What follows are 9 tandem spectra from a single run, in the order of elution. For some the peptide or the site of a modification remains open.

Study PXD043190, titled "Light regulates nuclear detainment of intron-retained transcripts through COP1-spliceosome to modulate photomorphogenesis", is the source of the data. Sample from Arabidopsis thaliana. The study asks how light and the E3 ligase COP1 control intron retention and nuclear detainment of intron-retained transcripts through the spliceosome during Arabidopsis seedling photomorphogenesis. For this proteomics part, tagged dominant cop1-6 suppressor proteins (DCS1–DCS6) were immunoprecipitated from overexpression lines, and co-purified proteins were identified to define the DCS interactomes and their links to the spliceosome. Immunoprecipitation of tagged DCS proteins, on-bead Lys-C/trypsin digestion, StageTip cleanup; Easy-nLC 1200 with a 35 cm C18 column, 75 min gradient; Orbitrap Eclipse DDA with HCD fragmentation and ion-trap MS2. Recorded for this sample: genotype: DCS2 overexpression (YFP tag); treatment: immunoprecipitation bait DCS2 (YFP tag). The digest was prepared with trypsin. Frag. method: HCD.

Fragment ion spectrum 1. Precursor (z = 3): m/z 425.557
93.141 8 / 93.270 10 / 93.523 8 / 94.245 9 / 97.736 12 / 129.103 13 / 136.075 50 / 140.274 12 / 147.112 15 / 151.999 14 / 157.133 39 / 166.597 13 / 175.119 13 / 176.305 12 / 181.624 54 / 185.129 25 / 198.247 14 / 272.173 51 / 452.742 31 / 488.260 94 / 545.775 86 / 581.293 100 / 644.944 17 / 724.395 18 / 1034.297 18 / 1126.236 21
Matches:
1. LADAYQNARPR [confident]
Theoretical neutral mass: 1273.6527 Da | Intensity explained: 65% | Order not fixed by the main ion series: Y5-R9
Peak identities: 175.12 -> y(1), 272.17 -> y(2), 452.74 -> y(7)²⁺, 488.26 -> y(8)²⁺, 545.78 -> y(9)²⁺, 581.29 -> y(10)²⁺, 185.13 -> b(2), 157.13 -> a(2), 136.08 -> imm Y

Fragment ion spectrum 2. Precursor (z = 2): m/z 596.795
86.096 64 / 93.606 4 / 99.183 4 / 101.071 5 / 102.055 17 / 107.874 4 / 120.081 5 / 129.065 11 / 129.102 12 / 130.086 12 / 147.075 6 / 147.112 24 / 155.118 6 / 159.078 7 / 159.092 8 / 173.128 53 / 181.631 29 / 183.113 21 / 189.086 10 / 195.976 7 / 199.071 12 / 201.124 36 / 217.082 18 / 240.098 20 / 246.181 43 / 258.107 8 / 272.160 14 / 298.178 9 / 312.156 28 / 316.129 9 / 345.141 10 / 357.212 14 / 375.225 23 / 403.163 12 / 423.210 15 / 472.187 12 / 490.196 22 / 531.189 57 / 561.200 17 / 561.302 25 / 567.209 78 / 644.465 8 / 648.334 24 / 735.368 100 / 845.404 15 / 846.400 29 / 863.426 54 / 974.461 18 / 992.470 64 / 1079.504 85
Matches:
1. LSEQSSWEVK [confident]
Theoretical neutral mass: 1191.5772 Da | Intensity explained: 75% | Order not fixed by the main ion series: none
Peak identities: 147.11 -> y(1), 246.18 -> y(2), 375.23 -> y(3), 561.30 -> y(4), 648.33 -> y(5), 735.37 -> y(6), 863.43 -> y(7), 992.47 -> y(8), 1079.50 -> y(9), 201.12 -> b(2), 129.10 -> y(1)-H2O, 130.09 -> y(1)-NH3, 357.21 -> y(3)-H2O, 846.40 -> y(7)-NH3, 423.21 -> y(7)-H2O²⁺, 974.46 -> y(8)-H2O, 183.11 -> b(2)-H2O, 312.16 -> b(3)-H2O, 173.13 -> a(2), 189.09 -> int. SE-CO, 199.07 -> int. SE-H2O, 217.08 -> int. SE, 240.10 -> int. EQ-H2O, 258.11 -> int. EQ, 316.13 -> int. WE, 345.14 -> int. SEQ, 403.16 -> int. SWE, 490.20 -> int. SSWE, 86.10 -> imm L/I, 101.07 -> imm Q, 102.06 -> imm E, 159.09 -> imm W

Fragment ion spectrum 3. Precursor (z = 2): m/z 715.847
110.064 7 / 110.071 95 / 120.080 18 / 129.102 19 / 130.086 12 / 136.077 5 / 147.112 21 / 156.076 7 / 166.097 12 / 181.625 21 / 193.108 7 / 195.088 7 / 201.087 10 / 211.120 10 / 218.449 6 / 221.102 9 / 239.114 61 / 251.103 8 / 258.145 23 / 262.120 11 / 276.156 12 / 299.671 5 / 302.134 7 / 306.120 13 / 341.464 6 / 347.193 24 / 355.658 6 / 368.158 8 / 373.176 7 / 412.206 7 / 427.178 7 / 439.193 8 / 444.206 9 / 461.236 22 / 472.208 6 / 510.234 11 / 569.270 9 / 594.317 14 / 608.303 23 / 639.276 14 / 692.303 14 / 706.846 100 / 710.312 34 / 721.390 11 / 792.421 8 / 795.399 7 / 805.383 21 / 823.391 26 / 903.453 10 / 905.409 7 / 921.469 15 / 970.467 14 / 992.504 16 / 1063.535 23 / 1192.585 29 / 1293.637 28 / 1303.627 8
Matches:
1. HTEAAEALFNAEK [confident]
Theoretical neutral mass: 1429.6838 Da | Intensity explained: 84% | Order not fixed by the main ion series: none
Peak identities: 147.11 -> y(1), 276.16 -> y(2), 347.19 -> y(3), 461.24 -> y(4), 608.30 -> y(5), 721.39 -> y(6), 792.42 -> y(7), 921.47 -> y(8), 992.50 -> y(9), 1063.54 -> y(10), 1192.59 -> y(11), 1293.64 -> y(12), 239.11 -> b(2), 368.16 -> b(3), 439.19 -> b(4), 510.23 -> b(5), 639.28 -> b(6), 710.31 -> b(7), 355.66 -> b(7)²⁺, 823.39 -> b(8), 412.21 -> b(8)²⁺, 970.47 -> b(9), 129.10 -> y(1)-H2O, 130.09 -> y(1)-NH3, 258.15 -> y(2)-H2O, 444.21 -> y(4)-NH3, 903.45 -> y(8)-H2O, 221.10 -> b(2)-H2O, 692.30 -> b(7)-H2O, 805.38 -> b(8)-H2O, 569.27 -> b(11)-H2O²⁺, 211.12 -> a(2), 795.40 -> a(8), 706.85 -> p-H2O²⁺, 201.09 -> int. EA, 262.12 -> int. FN, 302.13 -> int. TEA, 110.07 -> imm H, 120.08 -> imm F

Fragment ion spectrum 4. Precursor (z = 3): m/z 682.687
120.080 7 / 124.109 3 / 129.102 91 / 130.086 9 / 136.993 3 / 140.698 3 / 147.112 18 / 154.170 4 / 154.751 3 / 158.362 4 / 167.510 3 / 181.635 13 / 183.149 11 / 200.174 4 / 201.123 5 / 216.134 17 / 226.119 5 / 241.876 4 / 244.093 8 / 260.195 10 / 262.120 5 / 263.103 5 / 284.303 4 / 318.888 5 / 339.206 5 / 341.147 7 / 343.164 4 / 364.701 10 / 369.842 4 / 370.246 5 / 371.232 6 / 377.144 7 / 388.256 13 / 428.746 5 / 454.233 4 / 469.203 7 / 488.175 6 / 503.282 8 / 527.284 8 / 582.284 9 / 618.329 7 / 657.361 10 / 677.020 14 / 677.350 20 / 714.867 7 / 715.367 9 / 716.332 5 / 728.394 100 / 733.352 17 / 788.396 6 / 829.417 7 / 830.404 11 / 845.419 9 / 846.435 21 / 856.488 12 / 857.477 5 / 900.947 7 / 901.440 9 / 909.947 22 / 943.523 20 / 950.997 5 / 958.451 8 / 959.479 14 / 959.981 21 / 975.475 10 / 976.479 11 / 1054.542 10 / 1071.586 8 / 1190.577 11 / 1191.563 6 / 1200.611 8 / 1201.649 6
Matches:
1. KVENFDLEQSKPQDQLK [confident]
Theoretical neutral mass: 2045.0429 Da | Intensity explained: 86% | Order not fixed by the main ion series: P12-Q13
Peak identities: 147.11 -> y(1), 260.20 -> y(2), 388.26 -> y(3), 503.28 -> y(4), 728.39 -> y(6), 364.70 -> y(6)²⁺, 856.49 -> y(7), 428.75 -> y(7)²⁺, 943.52 -> y(8), 1071.59 -> y(9), 1200.61 -> y(10), 657.36 -> y(11)²⁺, 714.87 -> y(12)²⁺, 788.40 -> y(13)²⁺, 845.42 -> y(14)²⁺, 909.95 -> y(15)²⁺, 959.48 -> y(16)²⁺, 618.33 -> b(5), 733.35 -> b(6), 846.44 -> b(7), 975.48 -> b(8), 1190.58 -> b(10), 129.10 -> y(1)-H2O, 130.09 -> y(1)-NH3, 370.25 -> y(3)-H2O, 371.23 -> y(3)-NH3, 1054.54 -> y(9)-NH3, 527.28 -> y(9)-H2O²⁺, 900.95 -> y(15)-H2O²⁺, 901.44 -> y(15)-NH3²⁺, 339.21 -> b(3)-H2O, 454.23 -> b(4)-NH3, 716.33 -> b(6)-NH3, 829.42 -> b(7)-NH3, 958.45 -> b(8)-NH3, 200.17 -> a(2), 677.02 -> p-NH3³⁺, 216.13 -> int. SK, 226.12 -> int. PQ, 244.09 -> int. EN, 262.12 -> int. NF, 263.10 -> int. FD, 341.15 -> int. PQD, 377.14 -> int. NFD, 469.20 -> int. PQDQ, 582.28 -> int. PQDQL, 120.08 -> imm F, 677.35 -> p-NH3³⁺ M+1, 715.37 -> y(12)²⁺ M+1, 959.98 -> y(16)²⁺ M+1, 976.48 -> b(8) M+1

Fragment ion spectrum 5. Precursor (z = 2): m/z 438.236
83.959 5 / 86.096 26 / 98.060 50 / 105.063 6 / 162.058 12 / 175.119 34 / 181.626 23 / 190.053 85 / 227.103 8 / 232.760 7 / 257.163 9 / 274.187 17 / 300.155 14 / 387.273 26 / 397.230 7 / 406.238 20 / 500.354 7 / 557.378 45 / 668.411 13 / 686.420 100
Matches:
1. (ac)-M(ox)EGIIVR [confident]
Theoretical neutral mass: 874.4582 Da | Intensity explained: 79% | Protein's organism: Arabidopsis thaliana | Order not fixed by the main ion series: none
Peak identities: 175.12 -> y(1), 274.19 -> y(2), 387.27 -> y(3), 500.35 -> y(4), 557.38 -> y(5), 686.42 -> y(6), 190.05 -> b(1), 257.16 -> y(2)-NH3, 668.41 -> y(6)-H2O, 162.06 -> a(1), 406.24 -> p-CH4SO²⁺, 300.16 -> int. EGI, 86.10 -> imm L/I

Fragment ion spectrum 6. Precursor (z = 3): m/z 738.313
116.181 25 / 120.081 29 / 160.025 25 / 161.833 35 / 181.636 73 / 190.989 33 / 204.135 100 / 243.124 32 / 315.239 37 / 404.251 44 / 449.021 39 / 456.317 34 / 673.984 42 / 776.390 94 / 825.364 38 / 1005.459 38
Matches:
1. QDFSESQQEENDGWETVGK [possible]
Peak identities: 204.14 -> y(2), 404.25 -> y(4), 776.39 -> y(7), 1005.46 -> y(9), 120.08 -> imm F

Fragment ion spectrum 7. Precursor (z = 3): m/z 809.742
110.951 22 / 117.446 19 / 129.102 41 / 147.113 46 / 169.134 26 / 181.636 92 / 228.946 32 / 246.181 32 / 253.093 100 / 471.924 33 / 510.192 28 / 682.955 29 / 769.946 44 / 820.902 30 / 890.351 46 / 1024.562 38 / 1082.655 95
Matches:
1. DHQEAGHDPTEKPVVVDLVDVK [probable]
Theoretical neutral mass: 2426.2078 Da | Intensity explained: 52% | Order not fixed by the main ion series: D1-H2, Q3-E4, A5-D8, P9-K12, P13-D20
Peak identities: 147.11 -> y(1), 246.18 -> y(2), 1082.66 -> y(10), 253.09 -> b(2), 510.19 -> b(4), 890.35 -> b(8), 129.10 -> y(1)-H2O

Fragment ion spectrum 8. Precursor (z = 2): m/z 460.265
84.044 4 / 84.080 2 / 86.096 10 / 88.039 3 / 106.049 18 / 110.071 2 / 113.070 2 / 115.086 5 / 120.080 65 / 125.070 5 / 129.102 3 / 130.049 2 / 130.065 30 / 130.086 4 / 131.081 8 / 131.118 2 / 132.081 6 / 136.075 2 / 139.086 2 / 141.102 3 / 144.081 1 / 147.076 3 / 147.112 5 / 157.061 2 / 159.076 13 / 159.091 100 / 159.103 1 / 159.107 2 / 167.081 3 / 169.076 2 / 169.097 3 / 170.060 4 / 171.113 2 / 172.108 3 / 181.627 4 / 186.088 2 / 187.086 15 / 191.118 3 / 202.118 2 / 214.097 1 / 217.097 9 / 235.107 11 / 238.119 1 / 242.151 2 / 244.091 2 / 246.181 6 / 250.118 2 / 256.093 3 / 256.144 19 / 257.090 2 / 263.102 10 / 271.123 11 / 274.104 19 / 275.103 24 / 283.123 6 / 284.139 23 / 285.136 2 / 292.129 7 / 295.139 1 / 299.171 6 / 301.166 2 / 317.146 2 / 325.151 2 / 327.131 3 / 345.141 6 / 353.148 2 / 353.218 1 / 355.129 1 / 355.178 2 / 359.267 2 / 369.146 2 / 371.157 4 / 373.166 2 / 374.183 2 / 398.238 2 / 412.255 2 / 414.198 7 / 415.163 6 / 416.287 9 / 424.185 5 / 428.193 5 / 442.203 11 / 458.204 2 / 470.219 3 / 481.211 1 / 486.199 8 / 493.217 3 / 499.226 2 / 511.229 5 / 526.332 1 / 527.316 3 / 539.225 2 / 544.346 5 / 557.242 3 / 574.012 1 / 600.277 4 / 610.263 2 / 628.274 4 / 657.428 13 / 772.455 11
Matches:
1. FDLQGLVK [confident]
Theoretical neutral mass: 918.5175 Da | Intensity explained: 27% | Order not fixed by the main ion series: none
Peak identities: 147.11 -> y(1), 246.18 -> y(2), 359.27 -> y(3), 416.29 -> y(4), 544.35 -> y(5), 657.43 -> y(6), 772.46 -> y(7), 263.10 -> b(2), 129.10 -> y(1)-H2O, 130.09 -> y(1)-NH3, 527.32 -> y(5)-NH3, 235.11 -> a(2), 299.17 -> int. LQG, 398.24 -> int. QGLV, 412.26 -> int. LQGL, 414.20 -> int. DLQG, 84.04 -> imm Q-NH3, 84.08 -> imm K-NH3, 86.10 -> imm L/I, 88.04 -> imm D, 120.08 -> imm F

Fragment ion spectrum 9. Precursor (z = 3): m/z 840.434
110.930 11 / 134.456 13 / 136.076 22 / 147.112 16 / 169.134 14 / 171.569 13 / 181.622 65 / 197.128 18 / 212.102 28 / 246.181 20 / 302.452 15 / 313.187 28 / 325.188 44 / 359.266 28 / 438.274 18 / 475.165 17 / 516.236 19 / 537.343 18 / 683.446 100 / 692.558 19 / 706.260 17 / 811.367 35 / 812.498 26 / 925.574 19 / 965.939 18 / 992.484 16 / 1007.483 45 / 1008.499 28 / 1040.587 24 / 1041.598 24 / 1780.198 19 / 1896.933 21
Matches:
1. QALYGYDPVLTEEDLEPNIIVK [probable]
Theoretical neutral mass: 2518.2843 Da | Intensity explained: 66% | Order not fixed by the main ion series: Q1-L3, Y4-D7, P8-V9, L10-E13, P17-I19
Peak identities: 147.11 -> y(1), 246.18 -> y(2), 359.27 -> y(3), 683.45 -> y(6), 812.50 -> y(7), 925.57 -> y(8), 1040.59 -> y(9), 313.19 -> b(3), 811.37 -> b(7), 1007.48 -> b(9), 169.13 -> int. PV-CO, 197.13 -> int. PV, 212.10 -> int. PN, 325.19 -> int. PNI, 438.27 -> int. PNII, 475.17 -> int. TEED, 537.34 -> int. PNIIV, 136.08 -> imm Y, 1041.60 -> y(9) M+1